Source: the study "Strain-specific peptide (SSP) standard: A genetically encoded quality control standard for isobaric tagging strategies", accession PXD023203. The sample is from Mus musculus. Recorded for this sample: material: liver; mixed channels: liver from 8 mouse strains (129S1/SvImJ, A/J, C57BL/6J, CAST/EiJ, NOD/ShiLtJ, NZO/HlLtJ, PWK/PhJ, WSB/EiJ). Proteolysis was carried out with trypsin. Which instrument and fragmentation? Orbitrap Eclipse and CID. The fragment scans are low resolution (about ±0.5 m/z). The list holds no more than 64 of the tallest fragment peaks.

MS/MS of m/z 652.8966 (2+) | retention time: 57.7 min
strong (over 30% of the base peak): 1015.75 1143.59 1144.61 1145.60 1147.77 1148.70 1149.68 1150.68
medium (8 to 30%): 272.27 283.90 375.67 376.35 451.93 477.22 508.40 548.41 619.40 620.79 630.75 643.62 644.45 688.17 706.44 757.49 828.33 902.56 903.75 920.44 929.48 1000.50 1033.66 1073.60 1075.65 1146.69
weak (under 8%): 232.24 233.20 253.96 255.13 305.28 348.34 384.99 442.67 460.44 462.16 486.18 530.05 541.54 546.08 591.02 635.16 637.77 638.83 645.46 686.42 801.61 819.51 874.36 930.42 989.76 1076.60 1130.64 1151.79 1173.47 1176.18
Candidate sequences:
#1 (tmtpro)-ATAASLTIPR | very high, 99%
Chemical formula: C51[13C]7H102N14[15N]2O17 | Cleavages seen: 9 of 9 | Protein match: Tapasin (Tapbp, Q9R233) | Protein positions: 450-459 | Protein's organism: Mus musculus | Neutral mass: 1303.779 Da
Fragment assignments: y2 (272.27); y4 (486.18); y6 (686.42); y7 (757.49); y8 (828.33); y9 (929.48); b1 (376.35); b2 (477.22); b3 (548.41); b4 (619.40); b5 (706.44); b6 (819.51); b7 (920.44); b8 (1033.66); b9 (1130.64); y2-NH3 (255.13); b6-H2O (801.61); b7-H2O (902.56); b8-H2O (1015.75); a1 (348.34); y9 M+1 (930.42)